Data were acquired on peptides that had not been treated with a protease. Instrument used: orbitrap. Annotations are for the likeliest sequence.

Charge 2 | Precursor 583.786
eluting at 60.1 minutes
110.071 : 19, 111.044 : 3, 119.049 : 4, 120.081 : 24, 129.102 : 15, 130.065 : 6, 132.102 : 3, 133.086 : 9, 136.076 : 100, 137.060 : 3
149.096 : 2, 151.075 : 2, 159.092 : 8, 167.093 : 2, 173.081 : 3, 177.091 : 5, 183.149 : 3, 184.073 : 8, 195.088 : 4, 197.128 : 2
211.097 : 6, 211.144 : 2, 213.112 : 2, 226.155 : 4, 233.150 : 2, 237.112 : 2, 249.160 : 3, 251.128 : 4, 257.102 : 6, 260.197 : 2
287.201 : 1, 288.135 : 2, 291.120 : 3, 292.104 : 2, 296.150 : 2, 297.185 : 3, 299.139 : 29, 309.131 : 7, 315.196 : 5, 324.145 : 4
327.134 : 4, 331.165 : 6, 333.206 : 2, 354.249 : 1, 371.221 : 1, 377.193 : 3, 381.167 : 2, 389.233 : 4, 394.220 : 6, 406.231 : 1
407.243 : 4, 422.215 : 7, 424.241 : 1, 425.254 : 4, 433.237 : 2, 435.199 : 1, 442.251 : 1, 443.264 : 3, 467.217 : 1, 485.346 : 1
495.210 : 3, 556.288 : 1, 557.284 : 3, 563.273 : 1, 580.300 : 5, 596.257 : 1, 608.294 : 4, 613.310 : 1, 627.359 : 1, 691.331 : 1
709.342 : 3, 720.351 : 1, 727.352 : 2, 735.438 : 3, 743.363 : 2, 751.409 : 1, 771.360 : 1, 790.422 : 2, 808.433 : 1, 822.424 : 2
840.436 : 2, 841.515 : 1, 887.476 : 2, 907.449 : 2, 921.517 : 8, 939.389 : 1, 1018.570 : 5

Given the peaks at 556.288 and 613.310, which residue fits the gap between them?
Delta = 57.022; match: glycine (G) (residue mass 57.021).

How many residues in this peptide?
Number of residues: 9.

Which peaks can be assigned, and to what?
  132.102 y1 +I
  233.150 y2 +T
  556.288 y4 +HW
  613.310 y5 +G
  727.352 y6 +N
  840.436 y7 +L
  327.134 b2 +YY
  709.342 y6-H2O
  822.424 y7-H2O
  299.139 a2
  167.093 int(GH-CO)
  195.088 int(GH)
  288.135 int(WT)
  296.150 int(HW-CO)
  309.131 int(NGH)
  324.145 int(HW)
  381.167 int(GHW)
  422.215 int(LNGH)
  495.210 int(NGHW)
  110.071 imm(H)
  136.076 imm(Y)
  159.092 imm(W)

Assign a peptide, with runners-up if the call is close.
YYLNGHWTI
Probability: 0.99

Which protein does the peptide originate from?
Papilin (PAPLN, O95428), residues 232 to 240.

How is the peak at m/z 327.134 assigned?
m/z 327.134 = b2; the first 2 residues (YY), charge 1+.

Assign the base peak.
m/z 136.076 is assigned as imm(Y), that is, the immonium ion of tyrosine.